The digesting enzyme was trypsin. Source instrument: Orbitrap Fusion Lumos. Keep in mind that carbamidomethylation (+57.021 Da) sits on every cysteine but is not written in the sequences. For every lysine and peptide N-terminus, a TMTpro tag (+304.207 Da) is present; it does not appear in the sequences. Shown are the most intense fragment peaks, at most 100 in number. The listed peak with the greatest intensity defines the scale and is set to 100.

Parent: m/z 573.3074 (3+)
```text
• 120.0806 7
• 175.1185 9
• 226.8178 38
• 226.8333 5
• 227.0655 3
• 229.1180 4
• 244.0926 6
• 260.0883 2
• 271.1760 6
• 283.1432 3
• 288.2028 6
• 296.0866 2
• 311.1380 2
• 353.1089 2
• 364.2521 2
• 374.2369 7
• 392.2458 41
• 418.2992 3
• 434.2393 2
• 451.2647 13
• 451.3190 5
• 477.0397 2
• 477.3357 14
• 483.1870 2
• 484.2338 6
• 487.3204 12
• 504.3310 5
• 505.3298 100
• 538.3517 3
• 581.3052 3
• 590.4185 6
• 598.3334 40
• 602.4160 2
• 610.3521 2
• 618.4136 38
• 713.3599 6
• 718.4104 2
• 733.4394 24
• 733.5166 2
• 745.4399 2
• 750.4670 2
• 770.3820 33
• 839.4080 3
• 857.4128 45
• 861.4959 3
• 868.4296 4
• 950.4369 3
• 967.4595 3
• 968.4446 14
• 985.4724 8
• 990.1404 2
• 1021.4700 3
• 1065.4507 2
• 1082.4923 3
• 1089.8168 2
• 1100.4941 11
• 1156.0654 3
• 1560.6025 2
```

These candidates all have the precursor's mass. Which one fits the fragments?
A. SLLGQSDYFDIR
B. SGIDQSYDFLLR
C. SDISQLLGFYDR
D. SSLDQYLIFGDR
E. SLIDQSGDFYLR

Select E (SLIDQSGDFYLR). The counts of b and y ions that match are 7 for A, 3 for B, 3 for C, 2 for D and 14 for E.

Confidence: almost certain, 99%
Labelled peaks: 505.33 (b2+), 857.41 (y7+), 392.25 (b1+), 598.33 (y4+), 618.41 (b3+), 770.38 (y6+), 733.44 (b4+), 477.34 (a2+), 968.44 (y8-NH3+), 451.26 (y3+), 487.32 (b2-H2O+), 1100.49 (y9+), 175.12 (y1+), 985.47 (y8+), 120.08 (F immonium), 288.20 (y2+), 484.23 (y8-H2O++), 590.42 (a3+), 244.09 (internal DQ), 271.18 (y2-NH3+), 713.36 (y5+), 229.12 (internal ID), 967.46 (y8-H2O+), 861.50 (b5+), 283.14 (internal FY-CO), 1082.49 (y9-H2O+), 839.41 (y7-H2O+), 581.31 (y4-NH3+), 434.24 (y3-NH3+), 260.09 (internal SGD), 364.25 (a1+), 483.19 (internal GDFY), 311.14 (internal FY)